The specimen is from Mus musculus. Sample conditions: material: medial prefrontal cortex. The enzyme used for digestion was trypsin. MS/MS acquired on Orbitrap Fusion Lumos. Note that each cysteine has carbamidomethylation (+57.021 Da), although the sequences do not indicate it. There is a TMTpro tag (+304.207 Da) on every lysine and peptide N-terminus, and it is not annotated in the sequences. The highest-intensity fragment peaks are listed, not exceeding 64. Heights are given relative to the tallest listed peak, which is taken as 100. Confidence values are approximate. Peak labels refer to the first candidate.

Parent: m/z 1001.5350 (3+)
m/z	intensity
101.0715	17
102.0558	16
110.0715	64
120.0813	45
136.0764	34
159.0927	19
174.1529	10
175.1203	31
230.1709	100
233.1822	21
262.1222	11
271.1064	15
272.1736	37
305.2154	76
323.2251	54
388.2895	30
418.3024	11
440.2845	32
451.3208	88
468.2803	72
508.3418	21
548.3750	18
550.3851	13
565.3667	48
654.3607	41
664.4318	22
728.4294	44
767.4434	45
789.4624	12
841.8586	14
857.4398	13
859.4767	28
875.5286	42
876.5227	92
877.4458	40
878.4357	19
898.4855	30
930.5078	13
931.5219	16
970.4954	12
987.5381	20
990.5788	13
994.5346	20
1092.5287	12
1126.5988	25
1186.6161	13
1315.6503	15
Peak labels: 101.07 Q immonium; 102.06 E immonium; 136.08 Y immonium; 159.09 W immonium; 305.22 tag ion; 440.28 a1; 451.32 y1; 468.28 b1; 508.34 y2; 565.37 y3; 654.36 b2; 728.43 y4; 767.44 b3; 859.48 y5; 898.49 b4; 930.51 y11-17(2+); 970.50 y6-17; 987.54 y6; 1126.60 b6; 1186.62 y8; 1315.65 y9
Hits:
1. YWLMLDEKEAQQMYGGK | 0.90
Theoretical neutral mass: 3001.5863 Da | Intensity explained: 48% | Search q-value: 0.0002 | Taxon: Mus musculus